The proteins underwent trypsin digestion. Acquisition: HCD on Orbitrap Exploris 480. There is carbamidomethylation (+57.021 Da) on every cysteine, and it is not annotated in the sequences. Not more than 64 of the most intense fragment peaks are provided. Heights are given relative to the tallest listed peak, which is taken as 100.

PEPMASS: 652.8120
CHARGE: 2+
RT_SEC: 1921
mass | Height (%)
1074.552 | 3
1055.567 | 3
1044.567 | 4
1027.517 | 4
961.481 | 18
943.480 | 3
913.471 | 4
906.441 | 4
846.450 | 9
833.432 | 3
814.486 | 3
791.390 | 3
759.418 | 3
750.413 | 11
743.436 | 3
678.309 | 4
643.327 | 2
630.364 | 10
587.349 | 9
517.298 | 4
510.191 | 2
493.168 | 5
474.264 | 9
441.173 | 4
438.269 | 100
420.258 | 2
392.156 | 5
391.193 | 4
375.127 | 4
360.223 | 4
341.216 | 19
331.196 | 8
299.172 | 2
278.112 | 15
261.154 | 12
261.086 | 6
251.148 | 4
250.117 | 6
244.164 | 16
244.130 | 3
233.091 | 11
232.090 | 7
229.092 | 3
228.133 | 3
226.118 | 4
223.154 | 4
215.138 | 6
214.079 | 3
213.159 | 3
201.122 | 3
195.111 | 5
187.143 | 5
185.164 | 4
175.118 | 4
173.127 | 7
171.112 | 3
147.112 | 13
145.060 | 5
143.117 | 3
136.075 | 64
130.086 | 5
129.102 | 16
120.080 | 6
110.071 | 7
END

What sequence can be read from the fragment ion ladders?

Neutral precursor mass: 1303.609 Da, from m/z 652.8120 at charge 2+.

Start at 19.018 (water plus a proton) and follow the y series from the C-terminus:
y1 147.112: +128.094 = K
y2 261.154: +114.042 = N
y3 360.223: +99.069 = V
y4 474.264: +114.041 = N
y5 587.349: +113.085 = L/I
y6 750.413: +163.064 = Y
y7 913.471: +163.058 = Y
y8 1027.517: +114.046 = N
Difference between MH+ and the last y ion: 277.10 = maybe N + Y; order not shown

b series, N-terminal residue first, counted from a proton (1.007):
b2 278.112: +277.105 = maybe N + Y; order not shown
b3 392.156: +114.044 = N

Together the steps give <gap 277.105>NYYLNVNK, with each open stretch written as its mass. L = Leu or Ile.

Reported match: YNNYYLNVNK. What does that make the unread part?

The gap of 277.105 is YN, calculated 277.106.
Calculated mass 1303.620 Da; observed 1303.609 Da.

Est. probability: 0.99
Peak assignments:
imm. Y	136.08
y(1)-H2O	129.10
b(2)	278.11
y(1)	147.11
y(2)	261.15
y(6)	750.41
y(5)	587.35
y(4)	474.26
a(2)	250.12
b(2)-NH3	261.09
b(3)	392.16
y(1)-NH3	130.09
YLN internal	391.19
y(8)	1027.52
y(7)	913.47
NYY internal	441.17
y(3)	360.22
b(3)-NH3	375.13
y(2)-NH3	244.13